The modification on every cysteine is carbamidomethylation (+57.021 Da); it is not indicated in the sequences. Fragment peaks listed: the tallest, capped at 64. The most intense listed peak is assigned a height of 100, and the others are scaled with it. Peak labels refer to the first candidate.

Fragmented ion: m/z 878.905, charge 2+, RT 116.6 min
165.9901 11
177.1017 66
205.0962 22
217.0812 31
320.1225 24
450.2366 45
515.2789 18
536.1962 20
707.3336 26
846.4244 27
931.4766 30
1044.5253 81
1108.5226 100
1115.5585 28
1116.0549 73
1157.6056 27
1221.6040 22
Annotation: 450.2366 = y4; 707.3336 = y6; 1108.5226 = y10; 1221.6040 = y11; 205.0962 = b2; 320.1225 = b3; 536.1962 = b5; 515.2789 = y5-CH4SO; 1044.5253 = y10-CH4SO; 1157.6056 = y11-CH4SO; 177.1017 = a2; 217.0812 = DT internal
Leading candidate: GFDTDISSNIQEGM[Oxidation]VK (confidence 0.90)
PTMs: oxidation on M14 | Formula: C73H117N19O29S | Monoisotopic mass: 1755.7985 Da | Intensity explained: 74% | Backbone bonds with an ion: 6 of 15 | Order not fixed by the main ion series: G1-F2, T4-D5, S7-I10, Q11-E12, G13-K16

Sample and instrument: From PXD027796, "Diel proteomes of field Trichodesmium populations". Recorded for this sample: organism: Trichodesmium; material: colonies of mixed morphology; setting: open ocean surface, subtropical Atlantic; extract: SDS protein extract, tryptic digest. The digestion used trypsin. Mass spectrometer: Q Exactive HF.